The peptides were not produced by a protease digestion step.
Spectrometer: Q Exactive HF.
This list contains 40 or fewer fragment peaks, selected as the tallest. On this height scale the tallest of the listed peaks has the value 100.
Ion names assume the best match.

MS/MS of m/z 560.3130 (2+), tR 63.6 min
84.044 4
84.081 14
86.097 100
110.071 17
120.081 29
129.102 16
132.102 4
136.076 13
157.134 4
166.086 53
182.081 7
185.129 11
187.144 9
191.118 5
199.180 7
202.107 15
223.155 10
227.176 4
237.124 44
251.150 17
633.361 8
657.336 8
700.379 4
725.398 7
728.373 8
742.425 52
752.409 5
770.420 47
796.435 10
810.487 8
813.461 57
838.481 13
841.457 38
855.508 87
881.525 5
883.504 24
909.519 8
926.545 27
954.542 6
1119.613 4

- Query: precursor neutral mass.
  The calculation (m/z − 1.00728) × 2 returns 1118.611 Da.

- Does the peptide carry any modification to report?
  No, there is none to report.

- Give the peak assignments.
  y1 166.086
y2 237.124
b2 251.150
b5 657.336
b6 770.420
b7 883.504
b8 954.542
b6-H2O 752.409
a2 223.155
a6 742.425
a7 855.508
a8 926.545
precursor 1119.613
IA-CO internal 157.134
IA internal 185.129
LI-CO internal 199.180
LI internal 227.176
imm(K-NH3) 84.081
imm(L/I) 86.097
imm(H) 110.071
imm(F) 120.081
imm(Y) 136.076

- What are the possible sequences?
  HLKDYLIAF 99%

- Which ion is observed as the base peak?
  Identity of m/z 86.097: imm(L/I) - the immonium ion of leucine or isoleucine.

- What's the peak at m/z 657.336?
  m/z 657.336: b5, the first 5 residues (HLKDY), charge 1+.

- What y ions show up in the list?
  y1 and y2.